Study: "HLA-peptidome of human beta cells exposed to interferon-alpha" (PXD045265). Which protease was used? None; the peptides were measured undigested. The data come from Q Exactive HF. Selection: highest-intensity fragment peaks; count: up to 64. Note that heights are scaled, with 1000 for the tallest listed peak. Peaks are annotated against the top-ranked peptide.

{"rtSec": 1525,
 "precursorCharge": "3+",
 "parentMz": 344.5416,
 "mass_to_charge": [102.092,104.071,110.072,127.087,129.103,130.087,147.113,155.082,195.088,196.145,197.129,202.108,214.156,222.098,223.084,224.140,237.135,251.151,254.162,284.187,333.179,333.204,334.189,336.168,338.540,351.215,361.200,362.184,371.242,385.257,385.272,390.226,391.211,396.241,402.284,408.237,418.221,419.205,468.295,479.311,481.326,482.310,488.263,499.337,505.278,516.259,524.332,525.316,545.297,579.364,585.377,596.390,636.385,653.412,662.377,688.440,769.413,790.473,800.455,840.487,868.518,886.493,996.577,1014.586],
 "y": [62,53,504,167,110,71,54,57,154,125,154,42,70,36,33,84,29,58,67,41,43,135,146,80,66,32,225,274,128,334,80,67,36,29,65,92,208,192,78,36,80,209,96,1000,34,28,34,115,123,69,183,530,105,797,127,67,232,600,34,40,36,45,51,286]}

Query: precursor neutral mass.
Using (m/z − 1.00728) × 3, the mass is 1030.603 Da.

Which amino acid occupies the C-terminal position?
Lysine, written K.

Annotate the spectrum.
{"immonium H": 110.07, "int GP-CO": 127.09, "y1-H2O": 129.10, "y1-NH3": 130.09, "y1": 147.11, "int GP": 155.08, "int HG": 195.09, "a2": 214.16, "b2-H2O": 224.14, "int LH": 251.15, "int PR": 254.16, "parent-H2O+++": 338.54, "a3": 351.22, "b3-H2O": 361.20, "b3-NH3": 362.18, "y3-NH3": 385.26, "y3": 402.28, "int GPPR": 408.24, "b4-H2O": 418.22, "b4-NH3": 419.21, "y4-H2O": 481.33, "y4-NH3": 482.31, "y4": 499.34, "b5-NH3": 516.26, "y5-NH3": 579.36, "y5": 596.39, "y6-NH3": 636.39, "y6": 653.41, "b7-NH3": 769.41, "y7": 790.47}

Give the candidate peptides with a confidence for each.
QLHGPPRVK
Confidence in the match: high, 99%
Lower-ranked matches: -